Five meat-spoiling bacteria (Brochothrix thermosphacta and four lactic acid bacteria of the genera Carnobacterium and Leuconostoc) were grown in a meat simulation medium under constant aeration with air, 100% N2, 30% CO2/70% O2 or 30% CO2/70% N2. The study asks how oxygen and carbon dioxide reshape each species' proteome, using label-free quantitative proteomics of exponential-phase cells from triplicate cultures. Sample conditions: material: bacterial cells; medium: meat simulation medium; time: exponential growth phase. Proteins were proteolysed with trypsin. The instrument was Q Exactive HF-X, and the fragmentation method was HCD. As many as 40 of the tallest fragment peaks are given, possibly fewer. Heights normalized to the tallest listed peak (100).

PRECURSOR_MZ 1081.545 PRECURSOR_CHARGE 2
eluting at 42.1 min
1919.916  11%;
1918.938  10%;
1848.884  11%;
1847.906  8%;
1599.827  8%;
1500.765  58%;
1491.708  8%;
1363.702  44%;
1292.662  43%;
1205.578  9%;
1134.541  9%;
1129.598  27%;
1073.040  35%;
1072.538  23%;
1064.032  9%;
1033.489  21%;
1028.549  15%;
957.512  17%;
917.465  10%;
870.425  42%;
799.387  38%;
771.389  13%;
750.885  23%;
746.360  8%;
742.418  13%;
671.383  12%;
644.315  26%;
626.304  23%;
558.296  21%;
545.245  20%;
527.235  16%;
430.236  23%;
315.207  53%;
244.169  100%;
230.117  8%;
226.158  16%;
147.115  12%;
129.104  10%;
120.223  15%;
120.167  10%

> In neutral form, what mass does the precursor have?
The value is 2161.075 Da, the product of (m/z − 1.00728) and 2.

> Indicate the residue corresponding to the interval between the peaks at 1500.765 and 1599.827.
The gap comes to 99.062. The residue that fits is valine (V), residue mass 99.068.

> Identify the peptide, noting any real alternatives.
AGTMTTVHAYTASQALQDAPK
Assignment confidence: 0.99

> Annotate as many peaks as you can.
129.104  y1-18
147.115  y1
226.158  y2-18
230.117  b3
244.169  y2
315.207  y3
430.236  y4
545.245  b6-18
558.296  y5
644.315  b7-18
671.383  y6
742.418  y7
746.360  b15^2
750.885  y14^2
771.389  a8
799.387  b8
870.425  b9
957.512  y9
1028.549  y10
1033.489  b10
1072.538  parent-18^2
1073.040  parent-17^2
1129.598  y11
1134.541  b11
1205.578  b12
1292.662  y12
1363.702  y13
1491.708  b15
1500.765  y14
1599.827  y15

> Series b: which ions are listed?
b3, b8, b9, b10, b11, b12 and b15.